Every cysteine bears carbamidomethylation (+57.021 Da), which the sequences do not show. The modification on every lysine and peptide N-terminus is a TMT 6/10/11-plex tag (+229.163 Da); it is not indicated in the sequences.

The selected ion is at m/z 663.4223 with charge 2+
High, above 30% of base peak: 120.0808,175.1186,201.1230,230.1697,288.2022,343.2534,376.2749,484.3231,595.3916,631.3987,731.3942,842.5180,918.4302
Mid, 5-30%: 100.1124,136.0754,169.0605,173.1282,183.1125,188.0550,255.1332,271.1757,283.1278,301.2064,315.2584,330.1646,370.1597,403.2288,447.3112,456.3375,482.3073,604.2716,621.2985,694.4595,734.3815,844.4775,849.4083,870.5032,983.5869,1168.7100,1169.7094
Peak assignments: 175.1186 y1, 288.2022 y2, 484.3231 y4, 870.5032 y8, 983.5869 y9, 343.2534 b1, 456.3375 b2, 842.5180 b6, 271.1757 y2-NH3, 315.2584 a1, 230.1697 cleaved tag
Shortlist:
  LLSAVEPVIR [99%]
Error: +1.4 ppm
Matched intensity: 36%
Backbone bonds with an ion: 5 of 9

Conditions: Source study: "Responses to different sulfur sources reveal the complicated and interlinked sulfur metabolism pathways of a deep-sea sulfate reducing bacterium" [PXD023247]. Sample source (organism): Oceanidesulfovibrio marinus. Recorded for this sample: run type: fraction series; strain: CS1; material: cells. Protease for the digest: trypsin. Peptides were fragmented with HCD and the spectra were recorded on Q Exactive Plus.